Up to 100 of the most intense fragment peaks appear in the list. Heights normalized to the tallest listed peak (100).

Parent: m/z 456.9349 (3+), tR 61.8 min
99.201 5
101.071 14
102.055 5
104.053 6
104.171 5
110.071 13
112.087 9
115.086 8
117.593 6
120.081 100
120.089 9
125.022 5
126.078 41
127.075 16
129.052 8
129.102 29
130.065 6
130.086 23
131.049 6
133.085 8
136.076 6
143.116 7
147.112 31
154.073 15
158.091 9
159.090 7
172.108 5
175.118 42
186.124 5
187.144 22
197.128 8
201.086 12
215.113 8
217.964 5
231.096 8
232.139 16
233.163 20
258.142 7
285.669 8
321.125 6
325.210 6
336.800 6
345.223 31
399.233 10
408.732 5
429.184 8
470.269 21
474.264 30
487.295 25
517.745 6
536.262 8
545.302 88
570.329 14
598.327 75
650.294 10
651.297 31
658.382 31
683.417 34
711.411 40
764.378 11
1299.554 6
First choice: RLEAQLLAEIGR
Estimated probability: 99%
Could also be: -
Mods: none; Calculated mass: 1367.7885 Da; Share of listed intensity explained: 45%; Bonds covered: 9 of 11; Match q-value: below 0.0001; Protein: ATP phosphoribosyltransferase regulatory subunit (hisZ, A0A0K2GGU9); Protein positions: 18-29; Species: Nitrospira moscoviensis; Neutral mass: 1367.783 Da
Labelled peaks:
101.071	Imm-Q
102.055	Imm-E
112.087	Imm-R-NH3
158.091	y1-NH3
175.118	y1
215.113	y2-NH3
232.139	y2
345.223	y3
399.233	b3
470.269	b4
474.264	y4
545.302	y5
570.329	a5
598.327	b5
658.382	y6
683.417	a6
711.411	b6

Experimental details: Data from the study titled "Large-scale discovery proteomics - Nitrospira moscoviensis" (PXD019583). Sample species: Nitrospira moscoviensis. Sample conditions: run type: fraction series; strain: M-1; genome: NZ_CP011801.1; material: cells; medium: NOB mineral salts medium with nitrite; setting: membrane bioreactor, steady state; extract: soluble protein fraction, high pH reversed-phase fractionated; fraction: high pH fraction 8. Proteins were digested with trypsin. The mass spectrometer used for acquisition was Q Exactive.